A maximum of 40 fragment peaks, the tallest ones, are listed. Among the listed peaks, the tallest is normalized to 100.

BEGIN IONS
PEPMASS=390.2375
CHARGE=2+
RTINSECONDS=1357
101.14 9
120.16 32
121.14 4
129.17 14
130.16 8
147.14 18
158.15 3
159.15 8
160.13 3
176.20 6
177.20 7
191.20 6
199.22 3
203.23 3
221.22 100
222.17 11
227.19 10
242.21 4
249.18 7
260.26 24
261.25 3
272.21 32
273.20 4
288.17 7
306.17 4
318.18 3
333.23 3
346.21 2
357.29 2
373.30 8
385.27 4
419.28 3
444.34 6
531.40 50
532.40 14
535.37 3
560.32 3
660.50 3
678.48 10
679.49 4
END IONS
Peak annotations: y1 +K (147.14), y2 +L (260.26), y3 +L (373.30), y4 +A (444.34), y5 +S (531.40), y6 +F (678.48), b2 +TF (249.18), y1-H2O (129.17), y2-H2O (242.21), y6-H2O (660.50), b3-H2O (318.18), a2 (221.22), immonium F (120.16), y5 iso1 (532.40), y6 iso1 (679.49)
Rank 1: TFSALLK - 0.99
Molecular formula: C37H62N8O10
Precursor error: +2.0 ppm
Bonds covered: 6 of 6
Species: Nitrosopumilus maritimus
Precursor neutral mass: 778.460 Da
Stretches of unproven order: none

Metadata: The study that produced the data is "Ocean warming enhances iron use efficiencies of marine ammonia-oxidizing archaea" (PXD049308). In terms of species, the sample is from Nitrosopumilus maritimus SCM1. Sample details: strain: SCM1; material: whole cells; medium: trace metal clean medium with 1 mM ammonia. Protein cleavage by trypsin. Analysis was carried out on Orbitrap Fusion. Low-resolution MS/MS; allow 0.5 m/z on fragment masses.